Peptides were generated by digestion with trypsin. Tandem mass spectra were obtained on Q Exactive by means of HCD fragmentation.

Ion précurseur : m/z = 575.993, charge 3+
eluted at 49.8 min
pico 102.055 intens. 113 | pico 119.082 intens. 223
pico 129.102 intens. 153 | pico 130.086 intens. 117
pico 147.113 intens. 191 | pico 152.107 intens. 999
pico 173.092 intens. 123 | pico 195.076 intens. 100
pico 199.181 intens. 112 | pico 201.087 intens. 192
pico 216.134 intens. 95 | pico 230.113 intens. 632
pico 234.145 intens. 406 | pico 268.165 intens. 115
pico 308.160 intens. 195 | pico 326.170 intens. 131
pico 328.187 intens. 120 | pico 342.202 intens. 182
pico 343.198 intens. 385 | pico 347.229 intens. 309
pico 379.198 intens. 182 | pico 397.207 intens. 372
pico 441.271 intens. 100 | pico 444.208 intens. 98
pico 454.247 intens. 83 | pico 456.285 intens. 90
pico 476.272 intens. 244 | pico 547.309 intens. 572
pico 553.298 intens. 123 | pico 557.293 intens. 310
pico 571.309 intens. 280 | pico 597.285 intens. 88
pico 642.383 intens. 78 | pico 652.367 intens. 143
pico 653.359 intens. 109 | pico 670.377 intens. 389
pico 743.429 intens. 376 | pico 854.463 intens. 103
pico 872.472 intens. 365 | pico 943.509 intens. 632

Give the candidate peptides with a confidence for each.
TQLIDVIAEK[+68.0262]AELSK (confident, 99%)

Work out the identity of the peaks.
{"y1": 147.113, "y2": 234.145, "y3": 347.229, "y4": 476.272, "y5": 547.309, "y6": 743.429, "y7": 872.472, "y8": 943.509, "b2": 230.113, "b3": 343.198, "b4": 456.285, "b5": 571.309, "b6": 670.377, "y1-H2O": 129.102, "y1-NH3": 130.086, "y2-H2O": 216.134, "y7-H2O": 854.463, "b3-NH3": 326.170, "b5-H2O": 553.298, "b6-H2O": 652.367, "a6": 642.383, "internal-AE-CO": 173.092, "internal-AE": 201.087, "internal-K[+68.0262]A": 268.165, "internal-IDV": 328.187, "internal-LID": 342.202, "internal-AEK[+68.0262]-H2O": 379.198, "internal-AEK[+68.0262]": 397.207, "internal-LIDV": 441.271, "E immonium": 102.055}

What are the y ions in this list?
y1, y2, y3, y4, y5, y6, y7 and y8.

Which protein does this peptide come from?
DNA-binding protein HU-alpha (hupA, P0ACF2), residues 4 to 18.

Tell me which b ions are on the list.
b2, b3, b4, b5 and b6.

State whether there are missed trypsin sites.
The peptide contains none.